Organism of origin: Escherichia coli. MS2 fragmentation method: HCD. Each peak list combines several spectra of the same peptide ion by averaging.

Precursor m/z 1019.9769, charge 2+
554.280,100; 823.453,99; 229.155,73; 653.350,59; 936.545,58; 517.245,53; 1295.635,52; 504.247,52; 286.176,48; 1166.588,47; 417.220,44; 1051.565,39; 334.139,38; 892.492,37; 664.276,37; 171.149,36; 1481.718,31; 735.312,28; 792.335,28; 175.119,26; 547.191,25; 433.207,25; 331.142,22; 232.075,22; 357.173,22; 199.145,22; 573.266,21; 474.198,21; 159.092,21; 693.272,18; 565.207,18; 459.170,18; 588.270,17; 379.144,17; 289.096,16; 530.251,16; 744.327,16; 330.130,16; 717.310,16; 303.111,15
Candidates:
* VVDDEWEDDIGLVHNQR - 99%
Elemental formula: C87H131N25O32
Intensity explained: 54%
Cleavages seen: 11 of 16
Organism: Escherichia coli
Ion assignments:
175.119 → y1 +R
417.220 → y3 +NQ
554.280 → y4 +H
653.350 → y5 +V
823.453 → y7 +GL
936.545 → y8 +I
1051.565 → y9 +D
1166.588 → y10 +D
1295.635 → y11 +E
1481.718 → y12 +W
199.145 → b2 +VV
744.327 → b6
171.149 → a2
286.176 → a3
330.130 → VDD internal
459.170 → VDDE internal
159.092 → immonium W